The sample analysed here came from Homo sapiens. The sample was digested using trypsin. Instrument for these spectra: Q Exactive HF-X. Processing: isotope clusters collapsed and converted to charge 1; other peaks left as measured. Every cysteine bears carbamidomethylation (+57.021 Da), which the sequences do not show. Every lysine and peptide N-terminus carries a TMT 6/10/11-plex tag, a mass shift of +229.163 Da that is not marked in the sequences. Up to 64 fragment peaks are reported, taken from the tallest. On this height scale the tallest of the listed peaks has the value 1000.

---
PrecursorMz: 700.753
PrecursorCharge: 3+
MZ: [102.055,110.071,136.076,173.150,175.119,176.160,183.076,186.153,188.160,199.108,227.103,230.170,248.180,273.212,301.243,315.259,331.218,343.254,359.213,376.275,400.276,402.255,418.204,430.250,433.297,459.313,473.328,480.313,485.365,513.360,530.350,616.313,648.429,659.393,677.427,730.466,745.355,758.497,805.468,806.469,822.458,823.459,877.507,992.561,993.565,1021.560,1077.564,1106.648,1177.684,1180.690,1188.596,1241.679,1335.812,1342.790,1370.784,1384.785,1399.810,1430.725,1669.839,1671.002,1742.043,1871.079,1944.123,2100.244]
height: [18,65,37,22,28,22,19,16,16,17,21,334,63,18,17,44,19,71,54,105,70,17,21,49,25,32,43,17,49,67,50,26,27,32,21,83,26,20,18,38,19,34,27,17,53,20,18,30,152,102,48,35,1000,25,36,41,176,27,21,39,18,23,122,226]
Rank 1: EAPVNLCKPSLGK
Reliability: 0.90
Next best: nothing close
PTMs: only the fixed ones
Intensity explained: 26%
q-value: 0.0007
Protein match: Microtubule-associated tumor suppressor 1 (MTUS1, Q9ULD2)
Neutral mass: 2099.237 Da
Order taken from the database: P3-K8, P9-L11
Fragment matches: 376.275 (y1 +K); 433.297 (y2 +G); 730.466 (y5 +PSL); 1671.002 (y11); 1742.043 (y12 +A); 359.213 (b1 +E); 430.250 (b2 +A); 1370.784 (b8); 331.218 (a1); 402.255 (a2); 1342.790 (a8); 2100.244 (p); 102.055 (imm(E)); 230.170 (whole tag)